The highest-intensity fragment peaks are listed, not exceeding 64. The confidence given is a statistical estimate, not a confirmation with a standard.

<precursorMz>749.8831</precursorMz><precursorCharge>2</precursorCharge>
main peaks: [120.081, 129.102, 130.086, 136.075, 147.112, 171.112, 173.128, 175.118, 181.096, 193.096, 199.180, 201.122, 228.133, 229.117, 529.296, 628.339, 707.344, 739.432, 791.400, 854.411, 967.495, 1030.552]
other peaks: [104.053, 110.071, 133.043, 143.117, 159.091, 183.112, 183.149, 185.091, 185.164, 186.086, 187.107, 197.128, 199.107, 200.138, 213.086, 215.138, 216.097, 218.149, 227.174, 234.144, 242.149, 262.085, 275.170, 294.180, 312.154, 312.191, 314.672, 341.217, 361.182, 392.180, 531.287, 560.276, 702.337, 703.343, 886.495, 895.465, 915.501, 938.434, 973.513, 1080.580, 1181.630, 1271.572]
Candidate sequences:
1. GYPTLLFFNNGQK (confidence 90%)
Elemental formula: C71H103N17O19 | Theoretical neutral mass: 1497.7616 Da | Precursor mass error: -6.6 ppm | Bond coverage: 8 of 12 | Organism: Sparus aurata
Fragment ions: 136.075 [imm Y]; 129.102 [y1-H2O]; 120.081 [imm F]; 147.112 [y1]; 854.411 [y7]; 967.495 [y8]; 707.344 [y6]; 193.096 [a2]; 130.086 [y1-NH3]; 294.180 [internal PTL-H2O]; 312.191 [internal PTL]; 1080.580 [y9]; 560.276 [y5]; 275.170 [y2]; 1181.630 [y10]

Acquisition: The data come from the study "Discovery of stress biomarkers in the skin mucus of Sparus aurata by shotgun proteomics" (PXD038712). Species of origin: Sparus aurata. Peptides were generated by digestion with trypsin. Acquisition was done on Q Exactive.